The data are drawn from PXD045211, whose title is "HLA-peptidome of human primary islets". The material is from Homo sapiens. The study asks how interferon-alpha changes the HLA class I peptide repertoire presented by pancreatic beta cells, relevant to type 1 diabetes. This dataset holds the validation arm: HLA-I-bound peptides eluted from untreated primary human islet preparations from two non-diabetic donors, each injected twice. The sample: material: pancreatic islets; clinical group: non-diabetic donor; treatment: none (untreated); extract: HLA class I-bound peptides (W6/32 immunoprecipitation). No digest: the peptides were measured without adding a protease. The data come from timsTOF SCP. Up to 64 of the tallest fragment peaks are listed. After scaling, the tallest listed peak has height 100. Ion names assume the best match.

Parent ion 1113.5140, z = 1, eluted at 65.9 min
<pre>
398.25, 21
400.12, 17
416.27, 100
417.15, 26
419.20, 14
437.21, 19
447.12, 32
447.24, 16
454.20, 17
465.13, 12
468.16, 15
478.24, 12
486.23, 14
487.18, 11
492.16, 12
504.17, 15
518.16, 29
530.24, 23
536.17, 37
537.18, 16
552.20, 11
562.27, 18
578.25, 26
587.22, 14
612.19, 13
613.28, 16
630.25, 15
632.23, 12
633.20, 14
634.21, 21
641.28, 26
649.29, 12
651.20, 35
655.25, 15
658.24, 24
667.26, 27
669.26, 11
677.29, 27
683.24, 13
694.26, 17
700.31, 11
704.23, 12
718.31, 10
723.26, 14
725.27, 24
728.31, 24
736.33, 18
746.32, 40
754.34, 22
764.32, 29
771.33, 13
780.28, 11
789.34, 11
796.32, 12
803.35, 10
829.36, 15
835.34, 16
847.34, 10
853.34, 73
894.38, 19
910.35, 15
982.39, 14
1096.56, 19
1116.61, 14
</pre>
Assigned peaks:
| m/z | ion |
|---|---|
| 417.15 | int WDD |
| 419.20 | y4-H2O |
| 437.21 | y4 |
| 447.24 | b3 |
| 465.13 | int DDSM(ox) |
| 504.17 | int WDDS |
| 562.27 | b4 |
| 649.29 | a5 |
| 667.26 | y6 |
| 677.29 | b5 |
| 736.33 | a6 |
| 746.32 | b6-H2O |
| 764.32 | b6 |
| 789.34 | y7-CH4SO |
| 835.34 | y7-H2O |
| 853.34 | y7 |
| 982.39 | b8 |
Peptide candidates:
1. FLWDDSM(ox)AL [0.99]
Modifications: oxidation on M7
Theoretical neutral mass: 1112.4848 Da
Share of listed intensity explained: 30%
Bond coverage: 6 of 8
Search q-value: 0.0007
From protein: Echinoderm microtubule-associated protein-like 2 (EML2, O95834)
Position in protein: 626-634
Species: Homo sapiens
Order not fixed by the main ion series: F1-L2, M7-A8